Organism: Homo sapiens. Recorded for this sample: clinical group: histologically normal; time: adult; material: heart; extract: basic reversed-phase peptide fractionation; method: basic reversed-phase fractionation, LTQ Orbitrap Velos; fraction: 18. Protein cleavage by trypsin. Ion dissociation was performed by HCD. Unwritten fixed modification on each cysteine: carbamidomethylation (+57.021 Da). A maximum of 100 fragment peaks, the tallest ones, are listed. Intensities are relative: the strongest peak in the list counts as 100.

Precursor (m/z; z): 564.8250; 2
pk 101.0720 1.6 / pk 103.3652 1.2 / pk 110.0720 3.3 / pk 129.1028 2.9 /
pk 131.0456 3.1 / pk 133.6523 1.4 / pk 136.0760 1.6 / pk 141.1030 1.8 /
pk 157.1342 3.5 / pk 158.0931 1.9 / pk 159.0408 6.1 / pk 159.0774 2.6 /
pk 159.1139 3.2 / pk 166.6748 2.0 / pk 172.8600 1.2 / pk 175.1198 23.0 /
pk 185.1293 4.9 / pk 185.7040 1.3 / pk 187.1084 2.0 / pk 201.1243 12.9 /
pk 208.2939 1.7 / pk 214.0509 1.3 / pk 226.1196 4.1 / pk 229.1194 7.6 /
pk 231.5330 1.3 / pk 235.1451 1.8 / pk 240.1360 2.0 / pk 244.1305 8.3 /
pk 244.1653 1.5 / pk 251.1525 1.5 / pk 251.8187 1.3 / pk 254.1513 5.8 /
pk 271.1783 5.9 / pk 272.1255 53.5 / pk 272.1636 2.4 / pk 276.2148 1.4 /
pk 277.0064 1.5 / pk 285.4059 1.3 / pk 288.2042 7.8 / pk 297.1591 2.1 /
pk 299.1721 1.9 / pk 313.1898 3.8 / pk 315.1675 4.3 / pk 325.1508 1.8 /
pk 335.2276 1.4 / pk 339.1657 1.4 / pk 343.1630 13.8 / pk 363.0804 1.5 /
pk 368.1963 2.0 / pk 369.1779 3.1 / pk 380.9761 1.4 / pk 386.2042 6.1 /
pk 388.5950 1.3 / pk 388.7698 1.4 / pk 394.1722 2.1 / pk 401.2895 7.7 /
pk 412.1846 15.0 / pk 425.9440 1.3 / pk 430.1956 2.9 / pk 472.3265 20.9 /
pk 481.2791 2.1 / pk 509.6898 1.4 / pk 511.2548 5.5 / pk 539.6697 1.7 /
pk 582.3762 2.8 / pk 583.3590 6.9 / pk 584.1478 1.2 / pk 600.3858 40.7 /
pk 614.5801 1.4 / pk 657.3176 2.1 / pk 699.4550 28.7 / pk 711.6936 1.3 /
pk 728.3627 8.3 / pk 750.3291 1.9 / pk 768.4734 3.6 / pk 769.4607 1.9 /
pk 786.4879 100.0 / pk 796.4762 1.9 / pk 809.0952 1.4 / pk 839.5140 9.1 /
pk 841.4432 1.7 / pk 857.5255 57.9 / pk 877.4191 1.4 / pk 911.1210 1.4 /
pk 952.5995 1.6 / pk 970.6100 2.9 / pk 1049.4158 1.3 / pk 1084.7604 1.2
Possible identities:
  [+43.0058]-DLASVQALLR: 99%
Calculated monoisotopic mass: 1127.6299 Da; Precursor error: +4.9 ppm; Cleavages seen: 9 of 9; From protein: Spectrin alpha chain, non-erythrocytic 1 (SPTAN1, Q13813); Location: 286-295; Measured neutral mass: 1127.635 Da; Order not shown by the fragments: none
Peak identities: {"Imm-Q": 101.07, "a1": 131.05, "int. LA-CO": 157.13, "y1-NH3": 158.09, "b1": 159.04, "int. AS": 159.08, "int. SV-CO": 159.11, "y1": 175.12, "int. LA": 185.13, "int. SV": 187.11, "a2": 244.13, "int. LAS-H2O": 254.15, "y2-NH3": 271.18, "b2": 272.13, "int. LAS": 272.16, "y2": 288.20, "int. VQA": 299.17, "int. QAL": 313.19, "a3": 315.17, "b3-H2O": 325.15, "b3": 343.16, "int. ASVQ": 386.20, "y3": 401.29, "b4-H2O": 412.18, "b4": 430.20, "y4": 472.33, "b5-H2O": 511.25, "y5-NH3": 583.36, "y5": 600.39, "b6": 657.32, "y6": 699.46, "b7": 728.36, "y7-H2O": 768.47, "y7-NH3": 769.46, "y7": 786.49, "y8-H2O": 839.51, "b8": 841.44, "y8": 857.53, "y9-H2O": 952.60, "y9": 970.61}